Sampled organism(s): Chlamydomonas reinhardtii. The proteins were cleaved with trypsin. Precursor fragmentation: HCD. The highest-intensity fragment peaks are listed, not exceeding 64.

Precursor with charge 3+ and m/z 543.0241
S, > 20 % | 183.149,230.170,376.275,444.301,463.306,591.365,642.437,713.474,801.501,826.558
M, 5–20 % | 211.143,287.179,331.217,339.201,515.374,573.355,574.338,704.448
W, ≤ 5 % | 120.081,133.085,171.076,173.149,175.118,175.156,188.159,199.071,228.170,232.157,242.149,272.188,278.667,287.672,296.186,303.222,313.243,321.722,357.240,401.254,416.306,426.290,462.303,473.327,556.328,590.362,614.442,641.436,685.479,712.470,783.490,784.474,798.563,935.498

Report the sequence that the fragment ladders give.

A precursor at m/z 543.0241 with charge 3+ means a neutral mass of 1626.050 Da.

Series: y; read from: C-terminus; start: water plus a proton (19.018):
y1 376.275: +357.257 = K(+229.16)
y2 463.306: +87.031 = S
y3 591.365: +128.059 = Q
y4 704.448: +113.083 = L/I
y5 801.501: +97.053 = P
The last y ion falls 825.56 short of MH+, which corresponds to a gap of unknown composition

b series, N-terminal residue first, counted from a proton (1.007):
b1 331.217: +330.210 = T with the terminal +229.16
b2 444.301: +113.084 = L/I
b4 642.437: +198.136 = maybe V + V
b5 713.474: +71.037 = A
b6 826.558: +113.084 = L/I

Reading, N- to C-terminus: (tmt)-TL[198.136 Da]ALPLQSK(tmt) (unresolved stretches are given as masses). Mass does not tell L from I, so L stands for either.

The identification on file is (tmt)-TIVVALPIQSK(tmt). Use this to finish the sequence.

VV weighs 198.137, for the gap of 198.136.
Total: 1626.049 Da calculated, 1626.050 Da from the precursor.

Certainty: very strong
Identified fragments:
183.15	int(LP-CO)
211.14	int(LP)
230.17	cleaved tag
232.16	y2^2
242.15	int(IQ)
287.18	y3-H2O^2
287.67	y3-NH3^2
296.19	y3^2
303.22	a1
331.22	b1
339.20	int(PIQ)
376.28	y1
401.25	y5^2
416.31	a2
426.29	b2-H2O
444.30	b2
463.31	y2
515.37	a3
573.36	y3-H2O
574.34	y3-NH3
591.37	y3
614.44	a4
642.44	b4
685.48	a5
704.45	y4
713.47	b5
783.49	y5-H2O
784.47	y5-NH3
798.56	a6
801.50	y5
826.56	b6